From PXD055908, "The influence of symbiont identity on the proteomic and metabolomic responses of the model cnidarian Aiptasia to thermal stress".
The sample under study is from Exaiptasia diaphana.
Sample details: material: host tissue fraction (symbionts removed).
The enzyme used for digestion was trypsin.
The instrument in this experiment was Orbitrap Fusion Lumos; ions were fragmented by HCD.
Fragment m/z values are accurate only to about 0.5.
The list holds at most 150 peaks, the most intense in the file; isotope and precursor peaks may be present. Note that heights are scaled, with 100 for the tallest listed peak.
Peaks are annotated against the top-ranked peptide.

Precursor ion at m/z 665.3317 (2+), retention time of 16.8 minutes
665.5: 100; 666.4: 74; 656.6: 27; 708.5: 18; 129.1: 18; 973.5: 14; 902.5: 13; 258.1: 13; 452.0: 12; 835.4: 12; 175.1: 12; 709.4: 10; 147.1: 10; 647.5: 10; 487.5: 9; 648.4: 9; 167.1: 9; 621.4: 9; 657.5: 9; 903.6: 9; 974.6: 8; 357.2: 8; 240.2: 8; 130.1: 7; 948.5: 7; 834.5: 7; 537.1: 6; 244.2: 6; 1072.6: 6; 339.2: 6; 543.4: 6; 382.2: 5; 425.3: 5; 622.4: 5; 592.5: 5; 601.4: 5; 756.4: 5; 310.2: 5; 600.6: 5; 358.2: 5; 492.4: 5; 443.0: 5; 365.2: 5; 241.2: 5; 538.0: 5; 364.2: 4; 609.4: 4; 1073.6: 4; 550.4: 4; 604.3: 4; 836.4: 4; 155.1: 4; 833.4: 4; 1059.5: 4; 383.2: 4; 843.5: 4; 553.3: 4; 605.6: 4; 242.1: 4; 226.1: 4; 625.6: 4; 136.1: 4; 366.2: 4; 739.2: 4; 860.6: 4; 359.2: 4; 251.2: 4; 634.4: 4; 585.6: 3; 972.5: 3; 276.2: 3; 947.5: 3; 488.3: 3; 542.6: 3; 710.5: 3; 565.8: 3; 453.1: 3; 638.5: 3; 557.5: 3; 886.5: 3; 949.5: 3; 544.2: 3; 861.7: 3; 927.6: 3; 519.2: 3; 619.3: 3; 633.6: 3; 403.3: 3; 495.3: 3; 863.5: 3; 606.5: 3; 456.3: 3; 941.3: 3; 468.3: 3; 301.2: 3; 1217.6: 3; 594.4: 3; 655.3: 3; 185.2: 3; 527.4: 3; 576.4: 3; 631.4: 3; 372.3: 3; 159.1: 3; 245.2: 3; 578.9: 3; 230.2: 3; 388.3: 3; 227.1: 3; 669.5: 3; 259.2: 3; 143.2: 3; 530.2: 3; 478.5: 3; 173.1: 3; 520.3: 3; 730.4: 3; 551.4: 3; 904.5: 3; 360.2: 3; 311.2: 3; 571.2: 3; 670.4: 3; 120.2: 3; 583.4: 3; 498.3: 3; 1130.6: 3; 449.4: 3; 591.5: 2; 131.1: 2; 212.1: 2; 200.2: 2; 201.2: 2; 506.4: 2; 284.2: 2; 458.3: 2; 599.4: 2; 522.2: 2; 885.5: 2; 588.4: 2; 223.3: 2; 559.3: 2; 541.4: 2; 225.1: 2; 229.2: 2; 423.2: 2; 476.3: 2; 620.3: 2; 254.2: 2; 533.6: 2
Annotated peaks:
175.1: y1+ +R
403.3: y3+ +VE
550.4: y4+ +F
621.4: y5+ +A
708.5: y6+ +S
902.5: y7+ +H[Carbamidomethyl]
452.0: y7++
973.5: y8+ +A
487.5: y8++
1072.6: y9+ +V
258.1: b2+ +EQ
357.2: b3+ +V
927.6: b8+
885.5: y7-NH3+
240.2: b2-H2O+
339.2: b3-H2O+
230.2: a2+
656.6: parent-H2O++
120.2: immonium F
903.6: y7+ iso1
974.6: y8+ iso1
1073.6: y9+ iso1
Likeliest peptide: EQVAH[Carbamidomethyl]SAFVER
Probability: 75%
Other candidates: none
Observed mass: 1328.649 Da